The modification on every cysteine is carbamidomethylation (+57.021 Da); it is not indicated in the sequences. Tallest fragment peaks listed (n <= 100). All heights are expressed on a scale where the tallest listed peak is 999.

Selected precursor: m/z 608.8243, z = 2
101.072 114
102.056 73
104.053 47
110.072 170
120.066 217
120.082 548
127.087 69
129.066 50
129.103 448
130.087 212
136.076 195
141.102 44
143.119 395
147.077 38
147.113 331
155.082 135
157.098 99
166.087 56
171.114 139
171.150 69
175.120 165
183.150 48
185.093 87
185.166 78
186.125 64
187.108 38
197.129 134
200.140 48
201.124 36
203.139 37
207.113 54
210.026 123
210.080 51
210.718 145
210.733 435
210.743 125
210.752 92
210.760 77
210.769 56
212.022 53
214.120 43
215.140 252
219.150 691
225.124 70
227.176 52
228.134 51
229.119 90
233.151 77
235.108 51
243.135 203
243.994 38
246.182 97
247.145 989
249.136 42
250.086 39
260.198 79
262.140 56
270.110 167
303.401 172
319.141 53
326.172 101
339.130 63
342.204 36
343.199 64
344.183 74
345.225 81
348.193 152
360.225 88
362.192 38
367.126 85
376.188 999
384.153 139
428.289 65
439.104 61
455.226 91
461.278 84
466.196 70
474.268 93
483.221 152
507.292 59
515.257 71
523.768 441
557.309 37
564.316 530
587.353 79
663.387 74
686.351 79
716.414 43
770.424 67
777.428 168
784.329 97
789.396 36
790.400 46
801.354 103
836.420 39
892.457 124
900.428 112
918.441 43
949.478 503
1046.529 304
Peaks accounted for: {"y(1)+ +K": 147.113, "y(2)+ +V": 246.182, "y(3)+ +N": 360.225, "y(4)+ +F": 507.292, "y(5)+ +G": 564.316, "y(6)+ +V": 663.387, "y(7)+ +N": 777.428, "y(8)+ +D": 892.457, "y(9)+ +G": 949.478, "y(10)+ +P": 1046.529, "y(10)++": 523.768, "b(2)+ +AV": 171.114, "y(1)-H2O+": 129.103, "y(1)-NH3+": 130.087, "y(3)-NH3+": 343.199, "y(10)-NH3++": 515.257, "a(2)+": 143.119, "internal-PGD": 270.110, "internal-GFN": 319.141, "internal-PGDN": 384.153, "internal-PGDNV": 483.221, "Imm-F": 120.082}
Sequence: AVPGDNVGFNVK (confident, 99%)
Molecular formula: C54H85N15O17 | Bonds covered: 10 of 11 | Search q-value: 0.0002 | Protein: Elongation factor 1-alpha 1 (eEF1alpha1, P08736) | Position in protein: 302-313 | Species: Drosophila melanogaster | Specificity: one end was not made by the enzyme | Residues the ladder does not order: A1-V2

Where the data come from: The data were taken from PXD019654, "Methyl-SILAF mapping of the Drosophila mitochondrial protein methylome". Sample source (organism): Drosophila melanogaster. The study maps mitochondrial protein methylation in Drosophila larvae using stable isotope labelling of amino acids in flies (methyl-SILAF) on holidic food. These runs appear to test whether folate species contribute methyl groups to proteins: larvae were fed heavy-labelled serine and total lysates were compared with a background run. The enzyme used for digestion was trypsin. Fragmentation type: HCD.